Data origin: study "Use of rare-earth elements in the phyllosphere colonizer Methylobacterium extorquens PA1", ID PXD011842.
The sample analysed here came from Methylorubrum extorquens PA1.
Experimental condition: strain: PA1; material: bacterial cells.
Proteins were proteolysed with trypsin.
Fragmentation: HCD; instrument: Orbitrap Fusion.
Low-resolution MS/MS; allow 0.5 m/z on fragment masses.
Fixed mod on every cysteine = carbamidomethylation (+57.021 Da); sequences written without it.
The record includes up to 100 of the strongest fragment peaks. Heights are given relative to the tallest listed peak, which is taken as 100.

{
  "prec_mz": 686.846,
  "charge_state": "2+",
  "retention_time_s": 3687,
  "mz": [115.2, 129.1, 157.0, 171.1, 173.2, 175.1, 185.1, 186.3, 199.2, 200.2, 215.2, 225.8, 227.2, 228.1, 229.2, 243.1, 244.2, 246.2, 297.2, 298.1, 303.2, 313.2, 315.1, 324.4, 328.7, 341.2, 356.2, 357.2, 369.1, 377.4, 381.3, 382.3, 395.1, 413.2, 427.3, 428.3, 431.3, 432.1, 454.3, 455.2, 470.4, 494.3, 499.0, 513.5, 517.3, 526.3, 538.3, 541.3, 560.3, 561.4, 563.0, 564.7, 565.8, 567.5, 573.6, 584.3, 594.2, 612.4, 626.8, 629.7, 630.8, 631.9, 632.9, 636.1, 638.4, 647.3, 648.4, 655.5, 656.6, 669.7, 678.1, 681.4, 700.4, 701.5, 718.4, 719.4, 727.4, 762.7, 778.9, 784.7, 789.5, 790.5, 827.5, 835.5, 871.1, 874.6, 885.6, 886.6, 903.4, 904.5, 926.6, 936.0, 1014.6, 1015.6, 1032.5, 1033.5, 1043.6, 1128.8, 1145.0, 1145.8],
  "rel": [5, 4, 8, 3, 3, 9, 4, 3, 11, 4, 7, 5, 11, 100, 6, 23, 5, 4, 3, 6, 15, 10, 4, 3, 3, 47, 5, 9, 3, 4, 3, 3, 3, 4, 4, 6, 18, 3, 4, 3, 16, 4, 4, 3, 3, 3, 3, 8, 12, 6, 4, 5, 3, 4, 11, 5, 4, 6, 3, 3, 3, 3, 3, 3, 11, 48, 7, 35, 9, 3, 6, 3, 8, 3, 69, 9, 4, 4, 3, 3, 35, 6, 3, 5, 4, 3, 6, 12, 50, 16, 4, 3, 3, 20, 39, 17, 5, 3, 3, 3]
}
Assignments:
175.1: y1+ +R
246.2: y2+ +A
303.2: y3+ +G
431.3: y4+ +Q
560.3: y5+ +E
647.3: y6+ +S
718.4: y7+ +A
789.5: y8+ +A
903.4: y9+ +N
1032.5: y10+ +E
573.6: y11++ +L
228.1: b2+ +(carb)-AL
341.2: b3+ +L
470.4: b4+ +E
584.3: b5+ +N
655.5: b6+ +A
413.2: y4-H2O+
700.4: y7-H2O+
638.4: b6-NH3+
313.2: a3+
648.4: y6+ iso1
656.6: b6+ iso1
701.5: y7-H2O+ iso1
719.4: y7+ iso1
790.5: y8+ iso1
904.5: y9+ iso1
1033.5: y10+ iso1
Sequences that fit:
1. (carb)-ALLENAASEQGAR [90%]
Modified residues: carbamylation on the N-terminus | Molecular formula: C55H93N19O22 | Calculated mass: 1371.6743 Da | Matched intensity: 63% | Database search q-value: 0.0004 | Taxon: Methylorubrum extorquens | Order taken from the database: A1-L2